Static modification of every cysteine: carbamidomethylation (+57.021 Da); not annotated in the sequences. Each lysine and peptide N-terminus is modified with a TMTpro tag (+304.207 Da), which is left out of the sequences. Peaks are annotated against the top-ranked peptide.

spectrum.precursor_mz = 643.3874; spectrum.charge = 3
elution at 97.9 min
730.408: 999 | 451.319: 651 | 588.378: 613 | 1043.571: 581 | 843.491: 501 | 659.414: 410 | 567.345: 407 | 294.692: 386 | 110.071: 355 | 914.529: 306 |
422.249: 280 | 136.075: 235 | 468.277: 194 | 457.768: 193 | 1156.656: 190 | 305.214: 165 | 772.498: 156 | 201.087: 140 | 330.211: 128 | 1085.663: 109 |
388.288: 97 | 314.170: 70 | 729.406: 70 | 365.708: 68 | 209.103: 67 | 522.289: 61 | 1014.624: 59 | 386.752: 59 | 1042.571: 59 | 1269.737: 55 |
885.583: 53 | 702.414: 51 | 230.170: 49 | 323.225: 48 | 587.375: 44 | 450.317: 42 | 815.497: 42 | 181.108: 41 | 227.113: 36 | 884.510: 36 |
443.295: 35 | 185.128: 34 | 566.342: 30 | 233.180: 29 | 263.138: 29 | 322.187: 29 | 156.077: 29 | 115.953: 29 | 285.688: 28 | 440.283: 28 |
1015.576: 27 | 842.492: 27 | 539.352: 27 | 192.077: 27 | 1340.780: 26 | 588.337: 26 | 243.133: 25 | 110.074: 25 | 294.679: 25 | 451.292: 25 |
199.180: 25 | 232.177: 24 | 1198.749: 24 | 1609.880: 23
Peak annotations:
451.319  y1
588.378  y2
294.692  y2++
659.414  y3
330.211  y3++
772.498  y4
386.752  y4++
885.583  y5
443.295  y5++
1014.624  y6
1085.663  y7
1198.749  y8
468.277  b1
567.345  b2
730.408  b3
843.491  b4
914.529  b5
1043.571  b6
1156.656  b7
1269.737  b8
1340.780  b9
440.283  a1
539.352  a2
702.414  a3
815.497  a4
1015.576  a6
181.108  internal AH-CO
185.128  internal IA
201.087  internal AE
209.103  internal AH
243.133  internal EL
263.138  internal VY
314.170  internal IAE
322.187  internal LAH
110.071  imm(H)
136.075  imm(Y)
305.214  whole tag
Sequence: YVYIAELLAHK
Chance of being right: 99%
Runners-up: none found
Modifications: only the fixed ones | Molecular formula: C80[13C]14H148N16[15N]4O22 | Theoretical neutral mass: 1927.1428 Da | Matched intensity: 83% | Protein: Serum paraoxonase/arylesterase 1 (PON1, P27169) | Protein positions: 234-244 | Taxon: Homo sapiens | Measured neutral mass: 1927.140 Da

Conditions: The sample comes from Homo sapiens. Proteins were subjected to digestion with trypsin. Which instrument and fragmentation? Orbitrap Exploris 480 and HCD.